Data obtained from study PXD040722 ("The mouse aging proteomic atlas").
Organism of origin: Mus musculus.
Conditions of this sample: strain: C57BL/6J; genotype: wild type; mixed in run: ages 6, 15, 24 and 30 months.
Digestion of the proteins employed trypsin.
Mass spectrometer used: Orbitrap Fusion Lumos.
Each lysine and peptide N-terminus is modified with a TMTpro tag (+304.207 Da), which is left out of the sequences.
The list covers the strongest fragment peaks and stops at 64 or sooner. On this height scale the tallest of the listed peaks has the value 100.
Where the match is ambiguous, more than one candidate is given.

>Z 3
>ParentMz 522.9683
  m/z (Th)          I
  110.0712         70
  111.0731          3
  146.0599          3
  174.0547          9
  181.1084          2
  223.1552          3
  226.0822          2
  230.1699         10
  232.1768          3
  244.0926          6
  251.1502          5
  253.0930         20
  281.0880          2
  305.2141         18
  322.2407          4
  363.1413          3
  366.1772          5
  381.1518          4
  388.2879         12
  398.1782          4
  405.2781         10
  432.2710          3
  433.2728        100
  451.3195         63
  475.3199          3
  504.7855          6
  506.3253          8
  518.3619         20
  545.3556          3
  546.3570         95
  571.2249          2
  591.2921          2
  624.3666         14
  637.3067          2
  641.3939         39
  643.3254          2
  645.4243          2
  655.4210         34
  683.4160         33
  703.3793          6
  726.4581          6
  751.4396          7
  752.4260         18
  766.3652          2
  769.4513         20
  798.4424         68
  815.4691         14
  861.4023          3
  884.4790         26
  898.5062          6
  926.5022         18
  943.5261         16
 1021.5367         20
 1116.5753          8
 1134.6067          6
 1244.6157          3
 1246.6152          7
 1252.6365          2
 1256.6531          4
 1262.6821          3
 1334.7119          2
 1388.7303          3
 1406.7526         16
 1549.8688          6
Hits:
* QIHDQW[+3.9949]K, 90%
Formula: C58[13C]14H113N15[15N]4O19; Intensity explained: 80%; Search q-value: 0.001; Protein: Glutamate carboxypeptidase 2 (Folh1, O35409); Neutral mass: 1565.883 Da; Order not shown by the fragments: none
Assignments:
m/z 110.07: imm(H)
m/z 111.07: imm(H) M+1
m/z 223.16: int. IH-CO
m/z 244.09: int. DQ
m/z 251.15: int. IH
m/z 253.09: int. HD
m/z 305.21: intact tag
m/z 366.18: int. IHD
m/z 381.15: int. HDQ
m/z 405.28: a1
m/z 433.27: b1
m/z 451.32: y1
m/z 518.36: a2
m/z 546.36: b2
m/z 571.22: int. HDQW[+3.9949]
m/z 624.37: y2-NH3
m/z 641.39: y2
m/z 655.42: a3
m/z 683.42: b3
m/z 751.44: y3-H2O
m/z 752.43: y3-NH3
m/z 769.45: y3
m/z 798.44: b4
m/z 884.48: y4
m/z 898.51: a5
m/z 926.50: b5
m/z 1021.54: y5
m/z 1116.58: b6